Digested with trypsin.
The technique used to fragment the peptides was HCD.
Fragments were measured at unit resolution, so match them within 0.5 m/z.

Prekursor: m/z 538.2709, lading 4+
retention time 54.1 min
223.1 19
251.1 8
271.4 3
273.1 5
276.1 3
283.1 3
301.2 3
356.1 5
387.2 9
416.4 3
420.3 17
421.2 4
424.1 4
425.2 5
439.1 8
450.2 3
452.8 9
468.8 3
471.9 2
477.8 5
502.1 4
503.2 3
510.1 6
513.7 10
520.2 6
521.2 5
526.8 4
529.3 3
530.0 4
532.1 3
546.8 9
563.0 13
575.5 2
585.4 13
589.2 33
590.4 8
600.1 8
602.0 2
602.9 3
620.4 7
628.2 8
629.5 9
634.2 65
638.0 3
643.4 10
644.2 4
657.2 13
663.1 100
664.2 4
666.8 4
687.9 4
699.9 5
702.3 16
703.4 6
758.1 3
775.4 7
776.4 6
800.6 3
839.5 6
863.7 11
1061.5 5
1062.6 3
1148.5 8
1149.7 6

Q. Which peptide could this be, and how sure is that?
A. YSFDRLEDVADHISDVLR
Confidence: 0.99

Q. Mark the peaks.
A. 663.1 y17+++; 634.2 y16+++; 589.2 y5; 223.1 a2; 420.3 y7++; 702.3 y6; 563.0 y10++; 585.4 y15+++; 513.7 b8++ or y9++; 546.8 y14+++; 387.2 y3; 251.1 b2; 620.4 y11++; 839.5 y7; 703.4 y6 M+1

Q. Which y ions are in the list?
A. y3, y5, y6, y7, y10, y11, y14, y15, y16 and y17.

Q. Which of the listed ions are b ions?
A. b2.